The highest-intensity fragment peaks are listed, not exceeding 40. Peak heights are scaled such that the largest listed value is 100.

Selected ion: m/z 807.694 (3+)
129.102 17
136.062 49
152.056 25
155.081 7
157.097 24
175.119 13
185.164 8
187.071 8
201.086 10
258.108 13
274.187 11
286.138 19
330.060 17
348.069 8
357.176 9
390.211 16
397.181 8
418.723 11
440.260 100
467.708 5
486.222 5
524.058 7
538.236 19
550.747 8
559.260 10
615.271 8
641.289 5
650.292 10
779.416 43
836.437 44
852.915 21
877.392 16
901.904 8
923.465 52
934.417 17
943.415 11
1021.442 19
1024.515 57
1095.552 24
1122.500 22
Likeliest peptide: VGEAEDKENQQATSGPNQPS[Phospho]VR (very high, 99%)
Matched intensity: 79%
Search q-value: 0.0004
From protein: Y-box-binding protein 3 (YBX3, P16989)
Position in protein: 305-326
Organism: Homo sapiens
Stretches of unproven order: V1-G2, D6-Q10, Q11-A12, P16-Q18, P19-S20
Interpreted peaks:
129.102: a2
155.081: int(GP)
157.097: b2
175.119: y1
187.071: int(GE)
201.086: int(EA)
258.108: int(GEA)
274.187: y2
286.138: b3
357.176: b4
390.211: y7-98^2
397.181: int(GPNQ)
418.723: y8-98^2
440.260: y4-98
467.708: y8^2
486.222: b5
538.236: y4
550.747: b10^2
641.289: b12-18^2
650.292: b12^2
779.416: y7-98
836.437: y8-98
877.392: y7
901.904: y16-18^2
923.465: y9-98
934.417: y8
1021.442: y9
1024.515: y10-98
1095.552: y11-98
1122.500: y10

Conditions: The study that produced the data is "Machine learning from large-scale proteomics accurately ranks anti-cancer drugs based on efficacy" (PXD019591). The sample was prepared from Homo sapiens. Sample details: material: cancer cell line. Peptides were produced with trypsin as the protease. Mass spectrometer: Q Exactive Plus.